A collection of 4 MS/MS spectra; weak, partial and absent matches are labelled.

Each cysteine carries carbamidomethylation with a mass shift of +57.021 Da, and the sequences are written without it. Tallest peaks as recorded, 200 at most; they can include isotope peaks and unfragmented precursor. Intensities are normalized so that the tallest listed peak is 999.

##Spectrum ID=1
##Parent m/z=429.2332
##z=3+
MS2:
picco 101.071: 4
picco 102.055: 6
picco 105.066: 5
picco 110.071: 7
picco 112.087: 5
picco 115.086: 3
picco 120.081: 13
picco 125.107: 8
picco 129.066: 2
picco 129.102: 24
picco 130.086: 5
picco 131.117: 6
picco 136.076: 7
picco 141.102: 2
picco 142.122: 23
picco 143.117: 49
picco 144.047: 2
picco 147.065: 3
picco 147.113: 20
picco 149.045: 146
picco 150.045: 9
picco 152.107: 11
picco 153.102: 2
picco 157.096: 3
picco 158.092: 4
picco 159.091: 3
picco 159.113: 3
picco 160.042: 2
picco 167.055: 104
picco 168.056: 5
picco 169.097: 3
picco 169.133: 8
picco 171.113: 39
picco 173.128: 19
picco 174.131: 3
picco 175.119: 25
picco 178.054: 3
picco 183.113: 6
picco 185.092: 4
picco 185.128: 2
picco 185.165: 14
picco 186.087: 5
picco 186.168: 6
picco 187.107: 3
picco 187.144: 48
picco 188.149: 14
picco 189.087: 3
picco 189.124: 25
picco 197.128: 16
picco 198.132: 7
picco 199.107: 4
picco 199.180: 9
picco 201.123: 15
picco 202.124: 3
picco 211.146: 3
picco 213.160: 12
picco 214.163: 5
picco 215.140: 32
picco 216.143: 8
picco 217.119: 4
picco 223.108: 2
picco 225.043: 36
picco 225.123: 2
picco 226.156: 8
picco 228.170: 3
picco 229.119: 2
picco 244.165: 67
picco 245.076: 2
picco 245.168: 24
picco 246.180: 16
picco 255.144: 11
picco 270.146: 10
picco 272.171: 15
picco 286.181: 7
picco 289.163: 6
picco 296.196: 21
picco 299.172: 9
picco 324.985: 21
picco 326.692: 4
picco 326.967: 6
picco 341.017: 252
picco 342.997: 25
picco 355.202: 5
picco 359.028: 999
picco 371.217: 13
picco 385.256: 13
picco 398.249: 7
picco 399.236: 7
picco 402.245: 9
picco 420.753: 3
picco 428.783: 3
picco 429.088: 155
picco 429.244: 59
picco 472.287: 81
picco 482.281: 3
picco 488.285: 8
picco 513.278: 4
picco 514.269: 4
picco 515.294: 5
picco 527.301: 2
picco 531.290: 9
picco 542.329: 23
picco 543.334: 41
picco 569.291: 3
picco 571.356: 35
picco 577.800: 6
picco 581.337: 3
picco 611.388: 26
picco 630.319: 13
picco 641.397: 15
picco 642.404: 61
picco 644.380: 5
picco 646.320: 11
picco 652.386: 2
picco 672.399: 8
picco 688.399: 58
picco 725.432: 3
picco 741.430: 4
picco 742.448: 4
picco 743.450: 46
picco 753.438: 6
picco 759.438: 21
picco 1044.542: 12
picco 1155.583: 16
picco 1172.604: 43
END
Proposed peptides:
- LQRLEDELNR 0.60
- none of these 0.40
What each peak is: 175.119 y1; 289.163 y2; 402.245 y3; 531.290 y4; 646.320 y5; 1044.542 y8; 1172.604 y9; 398.249 b3; 158.092 y1-17; 513.278 y4-18; 514.269 y4-17; 1155.583 y9-17; 577.800 y9-18^2; 225.123 b2-17; 101.071 Q immonium; 102.055 E immonium; 112.087 R-17 immonium

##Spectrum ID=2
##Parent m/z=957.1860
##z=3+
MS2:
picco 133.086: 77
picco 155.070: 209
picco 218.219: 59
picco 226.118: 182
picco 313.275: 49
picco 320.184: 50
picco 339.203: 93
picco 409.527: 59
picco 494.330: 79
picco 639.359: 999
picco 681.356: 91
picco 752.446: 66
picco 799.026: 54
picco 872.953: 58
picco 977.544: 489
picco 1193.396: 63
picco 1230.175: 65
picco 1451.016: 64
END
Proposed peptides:
- IADQGPVPLALVTTSGSGLDPQLPPQAAR 0.60
- none of these 0.40
What each peak is: 639.359 y6; 320.184 y6^2; 752.446 y7; 977.544 y9; 681.356 b7; 226.118 internal PQ; 339.203 internal PQL

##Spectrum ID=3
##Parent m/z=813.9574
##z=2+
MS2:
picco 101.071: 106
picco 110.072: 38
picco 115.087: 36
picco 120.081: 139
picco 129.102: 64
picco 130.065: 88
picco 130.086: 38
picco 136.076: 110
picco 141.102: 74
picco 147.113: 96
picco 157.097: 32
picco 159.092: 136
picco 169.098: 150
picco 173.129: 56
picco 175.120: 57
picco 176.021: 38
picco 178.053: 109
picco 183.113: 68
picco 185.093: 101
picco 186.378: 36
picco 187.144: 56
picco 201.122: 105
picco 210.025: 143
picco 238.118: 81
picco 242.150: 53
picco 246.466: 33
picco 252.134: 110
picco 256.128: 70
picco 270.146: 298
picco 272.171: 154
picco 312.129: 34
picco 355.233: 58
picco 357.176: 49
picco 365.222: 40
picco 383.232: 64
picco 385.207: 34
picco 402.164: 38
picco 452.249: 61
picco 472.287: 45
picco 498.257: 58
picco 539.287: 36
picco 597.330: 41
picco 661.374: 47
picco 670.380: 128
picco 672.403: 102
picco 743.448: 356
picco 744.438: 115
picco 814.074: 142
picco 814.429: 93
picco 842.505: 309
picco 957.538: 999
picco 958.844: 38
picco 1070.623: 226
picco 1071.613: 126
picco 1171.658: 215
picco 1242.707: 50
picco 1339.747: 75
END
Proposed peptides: unassigned

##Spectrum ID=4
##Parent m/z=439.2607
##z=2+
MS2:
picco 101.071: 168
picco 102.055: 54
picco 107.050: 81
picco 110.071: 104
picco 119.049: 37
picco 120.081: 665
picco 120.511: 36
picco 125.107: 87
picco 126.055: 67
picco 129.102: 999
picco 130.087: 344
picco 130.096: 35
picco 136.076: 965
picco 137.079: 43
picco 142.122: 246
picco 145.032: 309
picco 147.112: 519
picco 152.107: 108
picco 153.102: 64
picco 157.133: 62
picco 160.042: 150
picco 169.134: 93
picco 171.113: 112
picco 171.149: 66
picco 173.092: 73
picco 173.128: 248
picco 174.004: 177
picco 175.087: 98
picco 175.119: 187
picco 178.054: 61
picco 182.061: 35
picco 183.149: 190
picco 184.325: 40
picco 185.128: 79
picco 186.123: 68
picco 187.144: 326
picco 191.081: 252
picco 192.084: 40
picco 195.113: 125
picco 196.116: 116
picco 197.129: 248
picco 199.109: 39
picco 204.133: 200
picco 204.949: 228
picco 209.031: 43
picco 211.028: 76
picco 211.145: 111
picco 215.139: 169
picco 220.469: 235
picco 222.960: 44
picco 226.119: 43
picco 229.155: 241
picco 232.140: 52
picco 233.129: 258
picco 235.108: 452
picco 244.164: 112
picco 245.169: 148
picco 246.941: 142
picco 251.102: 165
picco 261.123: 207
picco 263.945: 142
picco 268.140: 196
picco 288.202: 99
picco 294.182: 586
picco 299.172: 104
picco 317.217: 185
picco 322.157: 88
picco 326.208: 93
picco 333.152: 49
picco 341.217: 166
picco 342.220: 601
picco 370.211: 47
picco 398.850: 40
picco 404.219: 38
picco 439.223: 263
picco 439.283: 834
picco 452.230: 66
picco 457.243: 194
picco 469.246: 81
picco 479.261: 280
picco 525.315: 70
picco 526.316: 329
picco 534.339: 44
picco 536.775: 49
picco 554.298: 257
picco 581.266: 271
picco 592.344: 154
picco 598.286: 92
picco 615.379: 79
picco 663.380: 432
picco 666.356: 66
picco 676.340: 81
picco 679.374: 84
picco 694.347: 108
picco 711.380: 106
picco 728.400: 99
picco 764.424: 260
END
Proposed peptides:
- LTALGQFK 0.90
PTMs: none
Intensity explained: 30%
Order not fixed by the main ion series: G5-Q6
What each peak is: 147.112 y1; 294.182 y2; 479.261 y4; 592.344 y5; 663.380 y6; 764.424 y7; 215.139 b2; 129.102 y1-18; 130.087 y1-17; 197.129 b2-18; 187.144 a2; 299.172 internal LGQ; 101.071 Q immonium; 120.081 F immonium

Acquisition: Digestion protease: trypsin. Data were collected on Orbitrap Fusion. Fragment peaks have been charge-reduced to 1+ wherever their charge could be determined.